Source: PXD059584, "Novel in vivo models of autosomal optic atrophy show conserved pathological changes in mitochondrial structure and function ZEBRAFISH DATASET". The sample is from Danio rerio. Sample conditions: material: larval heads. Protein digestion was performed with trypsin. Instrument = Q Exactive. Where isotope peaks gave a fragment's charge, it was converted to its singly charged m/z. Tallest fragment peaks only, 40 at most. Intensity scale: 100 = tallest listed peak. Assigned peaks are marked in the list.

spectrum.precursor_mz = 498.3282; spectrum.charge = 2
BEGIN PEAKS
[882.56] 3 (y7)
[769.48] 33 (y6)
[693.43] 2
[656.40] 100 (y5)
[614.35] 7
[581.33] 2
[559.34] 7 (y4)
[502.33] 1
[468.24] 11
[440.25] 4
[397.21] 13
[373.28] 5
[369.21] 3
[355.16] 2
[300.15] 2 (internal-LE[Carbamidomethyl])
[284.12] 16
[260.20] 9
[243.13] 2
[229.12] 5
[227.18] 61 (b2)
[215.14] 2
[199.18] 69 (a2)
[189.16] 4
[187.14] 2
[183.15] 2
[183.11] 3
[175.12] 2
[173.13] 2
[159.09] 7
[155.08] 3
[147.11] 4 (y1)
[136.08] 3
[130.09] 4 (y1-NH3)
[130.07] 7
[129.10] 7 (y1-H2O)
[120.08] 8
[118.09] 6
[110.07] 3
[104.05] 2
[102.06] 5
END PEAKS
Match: LLLPLLE[Carbamidomethyl]K
Confidence in the match: 70%
Alternative assignments: another sequence or form (prob. 30%)